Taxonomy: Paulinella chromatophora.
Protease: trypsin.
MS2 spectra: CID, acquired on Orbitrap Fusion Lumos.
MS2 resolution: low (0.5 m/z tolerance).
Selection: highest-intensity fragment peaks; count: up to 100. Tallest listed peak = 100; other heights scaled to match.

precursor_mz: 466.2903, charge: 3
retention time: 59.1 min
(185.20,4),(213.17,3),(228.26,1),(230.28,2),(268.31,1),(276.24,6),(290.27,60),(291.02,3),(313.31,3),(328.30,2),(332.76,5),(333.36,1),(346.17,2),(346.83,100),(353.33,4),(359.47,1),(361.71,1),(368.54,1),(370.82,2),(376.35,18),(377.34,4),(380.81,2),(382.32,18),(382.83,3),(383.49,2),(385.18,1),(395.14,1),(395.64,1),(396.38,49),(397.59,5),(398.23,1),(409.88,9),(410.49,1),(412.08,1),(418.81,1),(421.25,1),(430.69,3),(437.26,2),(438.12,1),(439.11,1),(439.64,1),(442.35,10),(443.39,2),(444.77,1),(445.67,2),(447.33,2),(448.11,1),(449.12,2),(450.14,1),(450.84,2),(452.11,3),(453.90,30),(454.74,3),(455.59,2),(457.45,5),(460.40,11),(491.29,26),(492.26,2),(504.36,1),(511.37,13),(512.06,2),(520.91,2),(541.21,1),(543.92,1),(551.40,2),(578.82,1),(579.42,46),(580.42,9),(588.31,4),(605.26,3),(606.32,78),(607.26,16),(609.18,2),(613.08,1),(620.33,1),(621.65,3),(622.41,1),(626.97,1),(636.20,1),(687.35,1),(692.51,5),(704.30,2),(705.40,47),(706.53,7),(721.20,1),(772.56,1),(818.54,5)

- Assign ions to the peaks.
  * 376.35 = y1
* 491.29 = y2
* 606.32 = y3
* 705.40 = y4
* 353.33 = y4(2+)
* 818.54 = y5
* 409.88 = y5(2+)
* 442.35 = b2
* 579.42 = b3
* 290.27 = b3(2+)
* 692.51 = b4
* 346.83 = b4(2+)
* 396.38 = b5(2+)
* 453.90 = b6(2+)
* 511.37 = b7(2+)
* 588.31 = y3-H2O
* 551.40 = a3
* 460.40 = precursor-H2O(3+)
* 377.34 = y1+i
* 443.39 = b2+i
* 492.26 = y2+i
* 580.42 = b3+i
* 607.26 = y3+i
* 706.53 = y4+i

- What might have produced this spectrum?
  [+229.1629]-LVHLVDDK[+229.1629]
Certainty: very strong, 99%

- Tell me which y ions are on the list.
  y1, y2, y3, y4 and y5.

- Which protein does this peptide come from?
  DNA-directed RNA polymerase subunit beta (rpoB, B1X3N0), residues 955 to 962; number of other genes with the same peptide: 1.